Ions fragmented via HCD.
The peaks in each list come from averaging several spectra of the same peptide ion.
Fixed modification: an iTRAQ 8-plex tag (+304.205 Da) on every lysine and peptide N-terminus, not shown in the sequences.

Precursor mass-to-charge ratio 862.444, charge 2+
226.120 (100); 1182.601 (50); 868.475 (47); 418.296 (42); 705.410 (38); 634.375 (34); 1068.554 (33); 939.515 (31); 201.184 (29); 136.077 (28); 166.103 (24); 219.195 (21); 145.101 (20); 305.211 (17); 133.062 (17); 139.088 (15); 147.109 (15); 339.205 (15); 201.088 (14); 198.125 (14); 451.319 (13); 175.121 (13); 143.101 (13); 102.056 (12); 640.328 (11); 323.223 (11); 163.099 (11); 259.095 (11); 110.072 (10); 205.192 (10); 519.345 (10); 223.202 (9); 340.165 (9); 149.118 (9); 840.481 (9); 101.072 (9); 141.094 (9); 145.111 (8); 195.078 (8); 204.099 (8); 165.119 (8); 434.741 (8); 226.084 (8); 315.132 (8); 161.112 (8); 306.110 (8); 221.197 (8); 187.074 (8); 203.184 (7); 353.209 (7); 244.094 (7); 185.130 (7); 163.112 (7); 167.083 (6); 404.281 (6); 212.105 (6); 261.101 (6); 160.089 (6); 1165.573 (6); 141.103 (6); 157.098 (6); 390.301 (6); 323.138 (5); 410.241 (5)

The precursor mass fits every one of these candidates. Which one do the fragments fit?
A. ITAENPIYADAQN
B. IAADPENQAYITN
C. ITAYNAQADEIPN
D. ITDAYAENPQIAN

Candidate D.

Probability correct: 99%
Peak labels: 1182.601 is b8+, 868.475 is b5+, 418.296 is b1+, 705.410 is b4+, 634.375 is b3+, 1068.554 is b7+, 939.515 is b6+, 136.077 is Imm-Y, 305.211 is intact tag, 133.062 is y1+, 339.205 is internal PQI, 102.056 is Imm-E, 519.345 is b2+, 340.165 is internal NPQ, 840.481 is a5+, 101.072 is Imm-Q, 204.099 is y2+, 315.132 is internal AEN, 187.074 is y2-NH3+, 1165.573 is b8-NH3+, 390.301 is a1+, 410.241 is internal PQIA